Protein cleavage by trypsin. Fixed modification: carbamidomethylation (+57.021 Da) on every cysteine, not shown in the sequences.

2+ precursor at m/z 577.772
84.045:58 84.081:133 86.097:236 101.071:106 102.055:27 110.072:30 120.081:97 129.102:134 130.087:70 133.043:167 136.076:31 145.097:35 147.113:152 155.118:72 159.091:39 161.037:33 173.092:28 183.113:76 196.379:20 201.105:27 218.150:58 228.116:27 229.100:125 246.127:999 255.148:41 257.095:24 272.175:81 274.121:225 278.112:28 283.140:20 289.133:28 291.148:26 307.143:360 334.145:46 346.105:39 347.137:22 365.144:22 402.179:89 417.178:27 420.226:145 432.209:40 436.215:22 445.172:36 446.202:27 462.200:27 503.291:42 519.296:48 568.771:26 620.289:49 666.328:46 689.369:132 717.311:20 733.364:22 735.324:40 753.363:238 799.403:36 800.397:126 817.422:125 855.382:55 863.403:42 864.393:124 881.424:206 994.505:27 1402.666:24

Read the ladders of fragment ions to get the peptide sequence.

Precursor m/z = 577.772, charge = 2+, neutral mass = 1153.529 Da.

y ions, from the C-terminus, starting at water plus a proton (19.018):
y1 147.113: +128.095 = K
y2 307.143: +160.030 = C(+57.02)
y3 420.226: +113.083 = L/I
y4 519.296: +99.070 = V
y5 666.328: +147.032 = M(+15.99)
y6 753.363: +87.035 = S
y7 881.424: +128.061 = Q
y8 994.505: +113.081 = L/I
Between the last y ion and the whole peptide (MH+): 160.03 = C(+57.02)

b series, N-terminal residue first, counted from a proton (1.007):
b2 274.121: +273.114 = tentatively C(+57.02) + L/I, or S + W, order unknown
b3 402.179: +128.058 = Q
b? 735.324: +333.145 = tentatively F + W, order unknown
Delta (MH+ - H2O - last b): 401.20 = an unassigned stretch

Record: peptide CLQSM(ox)VICK, matched; mass 1153.529 Da, calculated. The steps do not tell L from I, so the letters chosen there are not shown by the ladders.

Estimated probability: 99%
Annotated peaks: y1+ at 147.113; y2+ at 307.143; y3+ at 420.226; y4+ at 519.296; y5+ at 666.328; y6+ at 753.363; y7+ at 881.424; y8+ at 994.505; b2+ at 274.121; b3+ at 402.179; b6+ at 735.324; y1-H2O+ at 129.102; y1-NH3+ at 130.087; y2-H2O+ at 289.133; y6-CH4SO+ at 689.369; y7-CH4SO+ at 817.422; y7-H2O+ at 863.403; y7-NH3+ at 864.393; y7-H2O++ at 432.209; b6-H2O+ at 717.311; a1+ at 133.043; a2+ at 246.127; prec-H2O++ at 568.771; int. SM(ox)V at 334.145; int. QSM(ox)V at 462.200; immonium Q-NH3 at 84.045; immonium K-NH3 at 84.081; immonium L/I at 86.097; immonium Q at 101.071